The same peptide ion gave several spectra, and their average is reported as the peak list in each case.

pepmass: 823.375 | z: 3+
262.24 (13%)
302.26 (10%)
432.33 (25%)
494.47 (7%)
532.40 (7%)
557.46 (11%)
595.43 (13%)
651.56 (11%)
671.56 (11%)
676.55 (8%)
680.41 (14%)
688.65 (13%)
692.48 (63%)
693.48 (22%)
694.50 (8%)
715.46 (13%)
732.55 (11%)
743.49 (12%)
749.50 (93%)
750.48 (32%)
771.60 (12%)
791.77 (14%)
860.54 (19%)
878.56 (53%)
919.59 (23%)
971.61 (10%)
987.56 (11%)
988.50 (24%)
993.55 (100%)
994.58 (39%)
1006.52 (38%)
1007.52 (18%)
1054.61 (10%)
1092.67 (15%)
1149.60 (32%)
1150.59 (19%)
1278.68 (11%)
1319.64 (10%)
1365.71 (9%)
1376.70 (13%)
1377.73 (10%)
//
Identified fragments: 262.24 y(2) | 432.33 y(4) | 595.43 y(5) | 651.56 b(12)-H2O++ | 692.48 y(6) | 693.48 y(6) isotope | 715.46 b(6) | 749.50 y(7) | 750.48 y(7) isotope | 860.54 b(16)++ or y(8)-H2O | 878.56 y(8) | 919.59 b(8) | 988.50 b(9)-H2O | 993.55 y(9) | 994.58 y(9) isotope | 1006.52 b(9) | 1007.52 b(9) isotope | 1092.67 y(10) | 1149.60 y(11) | 1150.59 y(11) isotope | 1278.68 y(12) | 1319.64 b(12) | 1365.71 y(13) | 1376.70 b(13) | 1377.73 b(13) isotope
Best hit: NSTFQHGFSPSEGVDEGPYGLSR
Reliability: 99%
Modified residues: none; Molecular formula: C107H154N30O38; Intensity explained: 81%

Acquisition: The sample comes from Zea mays. Fragmentation | HCD. Fragment masses are of low resolution, good to about 0.5 m/z.